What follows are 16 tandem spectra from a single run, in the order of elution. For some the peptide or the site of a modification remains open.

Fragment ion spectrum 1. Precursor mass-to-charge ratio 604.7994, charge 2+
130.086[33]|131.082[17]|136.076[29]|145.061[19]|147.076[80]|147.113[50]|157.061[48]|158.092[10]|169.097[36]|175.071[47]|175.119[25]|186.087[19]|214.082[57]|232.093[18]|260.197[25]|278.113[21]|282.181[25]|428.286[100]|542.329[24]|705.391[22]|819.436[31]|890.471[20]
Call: SSGSANYNPALK
Certainty: 0.99
Chemical formula: C51H81N15O19 | Explained intensity: 94%
Peak annotations:
- 147.113: y1
- 260.197: y2
- 428.286: y4
- 542.329: y5
- 705.391: y6
- 819.436: y7
- 890.471: y8
- 175.071: b2
- 232.093: b3
- 130.086: y1-NH3
- 157.061: b2-H2O
- 214.082: b3-H2O
- 147.076: a2
- 145.061: internal SG
- 158.092: internal AN-CO
- 169.097: internal PA
- 186.087: internal AN
- 278.113: internal NY
- 282.181: internal PAL
- 136.076: imm Y

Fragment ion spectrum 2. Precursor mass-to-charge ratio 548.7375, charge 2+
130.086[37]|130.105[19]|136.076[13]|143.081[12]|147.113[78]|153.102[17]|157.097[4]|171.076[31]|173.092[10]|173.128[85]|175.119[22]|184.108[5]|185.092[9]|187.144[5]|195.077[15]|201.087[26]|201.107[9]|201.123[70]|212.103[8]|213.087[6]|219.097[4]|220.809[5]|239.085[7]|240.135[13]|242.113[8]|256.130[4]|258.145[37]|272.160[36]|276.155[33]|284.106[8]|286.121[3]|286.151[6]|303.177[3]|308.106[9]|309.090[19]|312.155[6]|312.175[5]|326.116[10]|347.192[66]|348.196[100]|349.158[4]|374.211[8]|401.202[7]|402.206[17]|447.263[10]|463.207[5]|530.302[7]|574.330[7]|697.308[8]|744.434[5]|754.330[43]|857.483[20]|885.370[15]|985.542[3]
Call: NPMGFSC(+57.02)QR
Certainty: 0.90
Chemical formula: C44H69N15O14S2 | Explained intensity: 14%
Peak annotations:
- 175.119: y1
- 303.177: y2
- 463.207: y3
- 697.308: y5
- 349.158: y5²⁺
- 754.330: y6
- 885.370: y7
- 212.103: b2
- 286.151: y2-NH3
- 195.077: b2-NH3
- 326.116: b3-NH3
- 184.108: a2

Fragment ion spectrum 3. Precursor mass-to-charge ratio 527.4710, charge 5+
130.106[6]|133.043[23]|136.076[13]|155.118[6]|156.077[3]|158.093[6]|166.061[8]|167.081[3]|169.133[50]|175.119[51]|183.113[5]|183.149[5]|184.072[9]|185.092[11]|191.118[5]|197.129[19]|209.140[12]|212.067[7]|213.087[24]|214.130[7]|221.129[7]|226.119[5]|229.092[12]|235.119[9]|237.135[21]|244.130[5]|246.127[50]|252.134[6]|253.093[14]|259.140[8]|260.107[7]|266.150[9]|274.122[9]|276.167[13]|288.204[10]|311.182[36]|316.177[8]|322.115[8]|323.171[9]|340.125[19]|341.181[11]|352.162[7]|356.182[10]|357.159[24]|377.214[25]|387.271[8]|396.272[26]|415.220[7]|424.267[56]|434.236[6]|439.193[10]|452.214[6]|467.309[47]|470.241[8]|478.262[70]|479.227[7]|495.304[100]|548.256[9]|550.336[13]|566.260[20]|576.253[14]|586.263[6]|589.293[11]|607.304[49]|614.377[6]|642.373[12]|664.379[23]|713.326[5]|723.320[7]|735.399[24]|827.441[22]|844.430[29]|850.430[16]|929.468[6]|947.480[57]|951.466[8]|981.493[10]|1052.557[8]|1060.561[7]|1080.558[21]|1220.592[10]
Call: (+57.02)-RPIAFSDHVHPVC(+57.02)LPDKETTTR
Certainty: 0.90
Chemical formula: C114H181N35O35S | Explained intensity: 77%
Peak annotations:
- 175.119: y1
- 276.167: y2
- 377.214: y3
- 478.262: y4
- 607.304: y5
- 735.399: y6
- 850.430: y7
- 947.480: y8
- 1060.561: y9
- 1220.592: y10
- 214.130: b1
- 311.182: b2
- 424.267: b3
- 495.304: b4
- 642.373: b5
- 844.430: b7
- 981.493: b8
- 1080.558: b9
- 158.093: y1-NH3
- 259.140: y2-NH3
- 589.293: y5-H2O
- 929.468: y8-H2O
- 396.272: a3
- 467.309: a4
- 614.377: a5
- 1052.557: a9
- 169.133: internal PV-CO
- 185.092: internal PD-CO
- 197.129: internal PV
- 209.140: internal HV-CO
- 213.087: internal PD
- 235.119: internal HP
- 237.135: internal HV
- 244.130: internal DK
- 246.127: internal C(+57.02)L-CO
- 253.093: internal DH
- 260.107: internal VC(+57.02)
- 274.122: internal C(+57.02)L
- 322.115: internal SDH-H2O
- 340.125: internal SDH
- 341.181: internal PDK
- 352.162: internal DHV
- 357.159: internal PVC(+57.02)
- 439.193: internal SDHV
- 470.241: internal PVC(+57.02)L
- 133.043: imm C(cam)

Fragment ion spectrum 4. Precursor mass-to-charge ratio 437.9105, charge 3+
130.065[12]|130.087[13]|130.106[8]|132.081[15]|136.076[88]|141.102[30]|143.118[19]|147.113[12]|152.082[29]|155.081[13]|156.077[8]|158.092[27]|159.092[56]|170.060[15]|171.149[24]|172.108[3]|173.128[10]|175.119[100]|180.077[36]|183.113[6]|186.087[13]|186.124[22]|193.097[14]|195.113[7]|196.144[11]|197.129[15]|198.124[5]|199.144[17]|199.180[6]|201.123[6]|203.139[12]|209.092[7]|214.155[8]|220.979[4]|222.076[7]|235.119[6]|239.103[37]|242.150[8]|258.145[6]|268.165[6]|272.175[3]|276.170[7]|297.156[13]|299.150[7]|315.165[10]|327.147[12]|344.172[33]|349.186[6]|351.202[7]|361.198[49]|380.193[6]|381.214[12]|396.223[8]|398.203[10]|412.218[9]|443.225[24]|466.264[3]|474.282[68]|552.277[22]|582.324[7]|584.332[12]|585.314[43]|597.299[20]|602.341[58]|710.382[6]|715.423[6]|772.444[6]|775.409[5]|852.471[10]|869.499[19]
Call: (+57.02)-AGKEPGLQIWR
Certainty: 0.70
Peak annotations:
- 175.119: y1
- 361.198: y2
- 474.282: y3
- 602.341: y4
- 715.423: y5
- 772.444: y6
- 869.499: y7
- 186.087: b2
- 443.225: b4
- 597.299: b6
- 299.150: b6²⁺
- 710.382: b7
- 344.172: y2-NH3
- 584.332: y4-H2O
- 585.314: y4-NH3
- 852.471: y7-NH3
- 297.156: b3-NH3
- 158.092: a2
- 155.081: internal PG
- 186.124: internal GK
- 214.155: internal LQ-CO
- 242.150: internal LQ
- 258.145: internal KE
- 268.165: internal PGL
- 315.165: internal GKE
- 396.223: internal PGLQ
- 412.218: internal GKEP
- 159.092: imm W

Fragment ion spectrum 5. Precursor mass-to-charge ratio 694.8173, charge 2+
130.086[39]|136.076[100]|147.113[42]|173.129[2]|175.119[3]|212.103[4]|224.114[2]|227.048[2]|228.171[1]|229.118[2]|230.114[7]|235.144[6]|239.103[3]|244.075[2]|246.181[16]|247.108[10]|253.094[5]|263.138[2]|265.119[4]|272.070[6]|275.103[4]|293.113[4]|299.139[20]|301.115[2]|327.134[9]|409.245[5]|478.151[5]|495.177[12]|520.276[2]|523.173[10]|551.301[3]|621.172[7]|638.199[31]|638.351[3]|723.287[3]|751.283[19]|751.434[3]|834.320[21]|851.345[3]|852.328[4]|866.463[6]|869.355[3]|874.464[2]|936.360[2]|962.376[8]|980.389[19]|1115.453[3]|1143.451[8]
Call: C(+57.02)Q(-17.03)NHDLTQYVK
Certainty: 0.45
Other contenders: C(+57.02)QN(-17.03)HDLTQYVK (confidence 0.30)
Peak annotations, taking the likeliest candidate:
- 147.113: y1
- 246.181: y2
- 409.245: y3
- 638.351: y5
- 751.434: y6
- 866.463: y7
- 272.070: b2
- 523.173: b4
- 638.199: b5
- 751.283: b6
- 852.328: b7
- 980.389: b8
- 1143.451: b9
- 130.086: y1-NH3
- 228.171: y2-H2O
- 520.276: y4-NH3
- 621.172: b5-NH3
- 834.320: b7-H2O
- 962.376: b8-H2O
- 244.075: a2
- 495.177: a4
- 723.287: a6
- 1115.453: a9
- 212.103: internal TQ-H2O
- 229.118: internal DL
- 230.114: internal TQ
- 235.144: internal YV-CO
- 253.094: internal HD
- 263.138: internal YV
- 136.076: imm Y

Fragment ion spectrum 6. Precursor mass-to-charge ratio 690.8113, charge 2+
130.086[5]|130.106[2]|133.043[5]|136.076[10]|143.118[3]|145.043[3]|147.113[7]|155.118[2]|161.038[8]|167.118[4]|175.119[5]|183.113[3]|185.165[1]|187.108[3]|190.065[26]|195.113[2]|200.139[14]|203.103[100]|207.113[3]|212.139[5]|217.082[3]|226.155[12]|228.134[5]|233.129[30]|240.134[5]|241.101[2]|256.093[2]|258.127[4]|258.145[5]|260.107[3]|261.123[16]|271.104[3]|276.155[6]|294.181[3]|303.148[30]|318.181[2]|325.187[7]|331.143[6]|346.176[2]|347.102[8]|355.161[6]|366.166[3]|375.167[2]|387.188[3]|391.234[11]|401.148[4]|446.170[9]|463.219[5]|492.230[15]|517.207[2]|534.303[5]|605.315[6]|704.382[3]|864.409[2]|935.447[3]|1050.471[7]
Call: (+57.02)-C(+57.02)LDAC(+57.02)VISEEK
Certainty: 0.65
Peak annotations:
- 147.113: y1
- 276.155: y2
- 492.230: y4
- 605.315: y5
- 704.382: y6
- 864.409: y7
- 935.447: y8
- 1050.471: y9
- 331.143: b2
- 446.170: b3
- 517.207: b4
- 130.086: y1-NH3
- 258.145: y2-H2O
- 387.188: y3-H2O
- 190.065: a1
- 303.148: a2
- 347.102: internal DAC(+57.02)
- 133.043: imm C(cam)

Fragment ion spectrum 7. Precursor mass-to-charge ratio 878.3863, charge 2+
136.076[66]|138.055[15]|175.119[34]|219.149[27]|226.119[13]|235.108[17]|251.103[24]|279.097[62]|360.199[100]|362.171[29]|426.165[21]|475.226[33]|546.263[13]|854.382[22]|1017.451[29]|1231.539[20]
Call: YDFVDVYNGHAN(+0.98)GQR
Certainty: 0.98
Chemical formula: C77H106N22O26 | Explained intensity: 86%
Peak annotations:
- 175.119: y1
- 360.199: y3
- 475.226: y4
- 546.263: y5
- 854.382: y8
- 1017.451: y9
- 1231.539: y11
- 279.097: b2
- 426.165: b3
- 251.103: a2
- 362.171: internal DFV
- 136.076: imm Y

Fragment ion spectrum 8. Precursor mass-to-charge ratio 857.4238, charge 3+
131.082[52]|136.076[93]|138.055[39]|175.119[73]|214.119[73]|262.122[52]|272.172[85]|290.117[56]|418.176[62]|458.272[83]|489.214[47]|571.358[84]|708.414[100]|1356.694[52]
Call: (+57.02)-TMQAHPYNTLGGSGNYLHLSVPR
Certainty: 0.40
Peak annotations:
- 175.119: y1
- 272.172: y2
- 458.272: y4
- 571.358: y5
- 708.414: y6
- 1356.694: y13
- 290.117: b2
- 418.176: b3
- 489.214: b4
- 131.082: a1
- 262.122: a2
- 136.076: imm Y

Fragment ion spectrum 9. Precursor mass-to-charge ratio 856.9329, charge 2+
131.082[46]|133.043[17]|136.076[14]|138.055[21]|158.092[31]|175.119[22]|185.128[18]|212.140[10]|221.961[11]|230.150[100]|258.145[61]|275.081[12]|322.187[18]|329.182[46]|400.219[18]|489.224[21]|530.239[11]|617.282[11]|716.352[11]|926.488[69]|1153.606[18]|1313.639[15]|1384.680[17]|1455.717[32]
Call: (+57.02)-TVAAC(+57.02)NLPIVQGPC(+57.02)R
Certainty: 0.65
Peak annotations:
- 175.119: y1
- 489.224: y4
- 617.282: y5
- 716.352: y6
- 926.488: y8
- 1153.606: y10
- 1313.639: y11
- 1384.680: y12
- 1455.717: y13
- 258.145: b2
- 329.182: b3
- 400.219: b4
- 158.092: y1-NH3
- 131.082: a1
- 230.150: a2
- 275.081: internal C(+57.02)N
- 133.043: imm C(cam)

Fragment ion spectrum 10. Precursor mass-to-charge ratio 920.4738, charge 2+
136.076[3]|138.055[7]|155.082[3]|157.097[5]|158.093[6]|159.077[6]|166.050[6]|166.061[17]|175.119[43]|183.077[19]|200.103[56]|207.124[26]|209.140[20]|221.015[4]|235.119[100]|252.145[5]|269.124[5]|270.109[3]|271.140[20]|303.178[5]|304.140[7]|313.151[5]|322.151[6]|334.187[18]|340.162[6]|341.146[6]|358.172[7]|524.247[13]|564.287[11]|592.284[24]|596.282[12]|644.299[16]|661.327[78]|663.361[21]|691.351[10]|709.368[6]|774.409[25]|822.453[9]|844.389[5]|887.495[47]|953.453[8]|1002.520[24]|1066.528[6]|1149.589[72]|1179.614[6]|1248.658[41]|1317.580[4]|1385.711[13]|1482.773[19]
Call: AQASPHVFDLLPSSSQR
Certainty: 0.99
Chemical formula: C80H126N24O26 | Explained intensity: 87%
Peak annotations:
- 175.119: y1
- 303.178: y2
- 661.327: y6
- 774.409: y7
- 887.495: y8
- 1002.520: y9
- 1149.589: y10
- 1248.658: y11
- 1385.711: y12
- 1482.773: y13
- 200.103: b2
- 271.140: b3
- 358.172: b4
- 592.284: b6
- 691.351: b7
- 953.453: b9
- 1066.528: b10
- 1179.614: b11
- 158.093: y1-NH3
- 644.299: y6-NH3
- 183.077: b2-NH3
- 340.162: b4-H2O
- 341.146: b4-NH3
- 564.287: a6
- 663.361: a7
- 159.077: internal AS
- 207.124: internal PH-CO
- 235.119: internal PH
- 304.140: internal SPH-H2O
- 322.151: internal SPH
- 334.187: internal PHV
- 596.282: internal PHVFD
- 709.368: internal PHVFDL

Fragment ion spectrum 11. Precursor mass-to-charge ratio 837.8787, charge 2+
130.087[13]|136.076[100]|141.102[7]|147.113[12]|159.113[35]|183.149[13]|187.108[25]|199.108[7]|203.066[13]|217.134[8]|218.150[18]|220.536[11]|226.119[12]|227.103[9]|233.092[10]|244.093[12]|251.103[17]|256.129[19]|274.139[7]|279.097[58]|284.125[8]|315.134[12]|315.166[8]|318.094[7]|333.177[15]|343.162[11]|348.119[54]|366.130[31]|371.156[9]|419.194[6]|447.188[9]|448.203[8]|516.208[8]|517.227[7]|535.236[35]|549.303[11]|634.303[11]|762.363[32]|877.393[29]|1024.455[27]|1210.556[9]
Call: YDSVSVFN(+0.98)GAVSDDAK
Certainty: 0.99
Chemical formula: C72H107N17O29 | Explained intensity: 83%
Peak annotations:
- 147.113: y1
- 218.150: y2
- 333.177: y3
- 448.203: y4
- 535.236: y5
- 634.303: y6
- 762.363: y8
- 877.393: y9
- 1024.455: y10
- 1210.556: y12
- 279.097: b2
- 366.130: b3
- 130.087: y1-NH3
- 315.166: y3-H2O
- 517.227: y5-H2O
- 348.119: b3-H2O
- 447.188: b4-H2O
- 251.103: a2
- 159.113: internal SV-CO
- 187.108: internal SV
- 203.066: internal DS
- 244.093: internal N(+0.98)GA
- 256.129: internal SVS-H2O
- 274.139: internal SVS
- 318.094: internal SDD
- 343.162: internal N(+0.98)GAV
- 419.194: internal VFN(+0.98)G
- 136.076: imm Y

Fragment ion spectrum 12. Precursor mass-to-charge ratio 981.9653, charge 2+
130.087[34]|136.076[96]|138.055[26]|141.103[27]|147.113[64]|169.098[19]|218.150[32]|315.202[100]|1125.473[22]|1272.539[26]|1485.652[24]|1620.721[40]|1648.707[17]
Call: C(+57.02)PFPSRPEN(-17.03)GFVNYPAK
Certainty: 0.30
Peak annotations:
- 147.113: y1
- 218.150: y2
- 315.202: y3
- 1125.473: b10
- 1272.539: b11
- 1485.652: b13
- 1648.707: b14
- 130.087: y1-NH3
- 1620.721: a14
- 141.103: internal PA-CO
- 169.098: internal PA
- 136.076: imm Y

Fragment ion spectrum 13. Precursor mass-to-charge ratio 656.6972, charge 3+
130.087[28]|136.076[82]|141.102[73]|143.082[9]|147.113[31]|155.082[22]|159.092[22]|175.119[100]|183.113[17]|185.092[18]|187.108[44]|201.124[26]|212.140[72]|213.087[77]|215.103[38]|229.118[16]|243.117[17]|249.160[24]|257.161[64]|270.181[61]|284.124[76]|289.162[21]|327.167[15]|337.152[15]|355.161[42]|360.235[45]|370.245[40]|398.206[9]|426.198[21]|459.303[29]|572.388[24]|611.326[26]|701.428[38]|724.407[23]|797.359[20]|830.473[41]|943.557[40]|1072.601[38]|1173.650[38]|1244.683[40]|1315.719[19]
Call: (+57.02)-AKLPDAAATELEELVGKR
Certainty: 0.75
Peak annotations:
- 175.119: y1
- 360.235: y3
- 459.303: y4
- 572.388: y5
- 701.428: y6
- 830.473: y7
- 943.557: y8
- 1072.601: y9
- 1173.650: y10
- 1244.683: y11
- 1315.719: y12
- 257.161: b2
- 370.245: b3
- 270.181: internal LVG
- 284.124: internal PDA
- 355.161: internal PDAA
- 426.198: internal PDAAA

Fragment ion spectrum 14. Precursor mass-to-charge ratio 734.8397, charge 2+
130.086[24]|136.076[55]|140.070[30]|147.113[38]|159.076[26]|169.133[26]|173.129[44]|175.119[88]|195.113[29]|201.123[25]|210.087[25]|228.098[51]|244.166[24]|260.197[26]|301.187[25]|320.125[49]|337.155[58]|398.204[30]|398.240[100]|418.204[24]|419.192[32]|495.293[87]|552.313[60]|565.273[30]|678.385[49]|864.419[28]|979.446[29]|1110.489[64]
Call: ASSIMDE(+57.02)LFQDR
Certainty: 0.70
Peak annotations:
- 175.119: y1
- 418.204: y3
- 565.273: y4
- 864.419: y6
- 979.446: y7
- 1110.489: y8
- 159.076: b2
- 228.098: b3-H2O

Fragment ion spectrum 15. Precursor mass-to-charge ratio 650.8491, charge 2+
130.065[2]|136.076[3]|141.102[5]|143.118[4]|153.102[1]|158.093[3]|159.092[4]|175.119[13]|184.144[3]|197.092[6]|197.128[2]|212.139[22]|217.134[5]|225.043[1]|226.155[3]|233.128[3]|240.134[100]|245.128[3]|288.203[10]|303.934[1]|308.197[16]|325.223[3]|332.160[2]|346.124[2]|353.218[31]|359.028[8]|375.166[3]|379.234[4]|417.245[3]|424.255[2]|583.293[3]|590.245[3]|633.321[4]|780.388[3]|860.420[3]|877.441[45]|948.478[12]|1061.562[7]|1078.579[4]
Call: (+26.02)-VNLAPFSEELR
Certainty: 0.85
Explained intensity: 78%
Peak annotations:
- 175.119: y1
- 288.203: y2
- 417.245: y3
- 633.321: y5
- 780.388: y6
- 877.441: y7
- 948.478: y8
- 1061.562: y9
- 240.134: b2
- 353.218: b3
- 424.255: b4
- 158.093: y1-NH3
- 860.420: y7-NH3
- 212.139: a2
- 325.223: a3
- 217.134: internal PF-CO
- 245.128: internal PF
- 332.160: internal PFS
- 346.124: internal SEE
- 590.245: internal PFSEE

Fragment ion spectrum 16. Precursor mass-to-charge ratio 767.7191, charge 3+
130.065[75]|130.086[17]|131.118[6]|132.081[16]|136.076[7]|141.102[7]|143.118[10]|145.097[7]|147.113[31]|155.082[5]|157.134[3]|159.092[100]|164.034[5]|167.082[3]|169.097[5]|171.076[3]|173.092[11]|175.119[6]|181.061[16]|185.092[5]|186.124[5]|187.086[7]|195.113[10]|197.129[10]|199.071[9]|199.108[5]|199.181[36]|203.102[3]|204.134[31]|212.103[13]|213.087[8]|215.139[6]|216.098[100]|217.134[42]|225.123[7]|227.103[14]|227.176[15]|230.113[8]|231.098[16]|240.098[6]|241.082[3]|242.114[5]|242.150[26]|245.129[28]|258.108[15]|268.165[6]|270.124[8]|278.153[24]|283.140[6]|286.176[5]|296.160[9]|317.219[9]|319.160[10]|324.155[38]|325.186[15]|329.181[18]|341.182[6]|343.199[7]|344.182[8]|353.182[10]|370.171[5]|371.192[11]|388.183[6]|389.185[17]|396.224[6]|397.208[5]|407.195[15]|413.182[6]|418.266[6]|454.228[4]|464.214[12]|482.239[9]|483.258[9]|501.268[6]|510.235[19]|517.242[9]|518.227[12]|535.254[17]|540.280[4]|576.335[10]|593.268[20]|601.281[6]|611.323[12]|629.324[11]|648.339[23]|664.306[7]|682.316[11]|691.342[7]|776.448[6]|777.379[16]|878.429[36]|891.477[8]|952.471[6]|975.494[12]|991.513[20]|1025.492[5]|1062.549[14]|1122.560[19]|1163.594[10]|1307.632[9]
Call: SQLQTAPPEWTALTEIQQ(+0.98)MK
Certainty: 0.99
Chemical formula: C101H161N25O34S | Explained intensity: 46%
Peak annotations:
- 147.113: y1
- 278.153: y2
- 407.195: y3
- 535.254: y4
- 648.339: y5
- 777.379: y6
- 878.429: y7
- 991.513: y8
- 1062.549: y9
- 1163.594: y10
- 216.098: b2
- 329.181: b3
- 629.324: b6
- 952.471: b9
- 130.086: y1-NH3
- 389.185: y3-H2O
- 517.242: y4-H2O
- 518.227: y4-NH3
- 199.071: b2-NH3
- 540.280: b5-H2O
- 268.165: internal TAL-H2O
- 286.176: internal TAL
- 324.155: internal PPE
- 325.186: internal LQT-H2O
- 343.199: internal LQT
- 344.182: internal LTE
- 353.182: internal EIQ-H2O
- 371.192: internal EIQ
- 413.182: internal PEW
- 510.235: internal PPEW
- 682.316: internal PPEWTA
- 159.092: imm W

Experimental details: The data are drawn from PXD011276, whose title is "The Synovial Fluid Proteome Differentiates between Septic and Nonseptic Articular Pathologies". The sample was prepared from Equus caballus. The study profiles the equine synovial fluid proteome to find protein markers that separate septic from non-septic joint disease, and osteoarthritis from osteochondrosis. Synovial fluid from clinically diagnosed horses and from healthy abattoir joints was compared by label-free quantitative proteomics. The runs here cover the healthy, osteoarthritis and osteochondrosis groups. Proteolysis: trypsin. Instrument of acquisition: Q Exactive.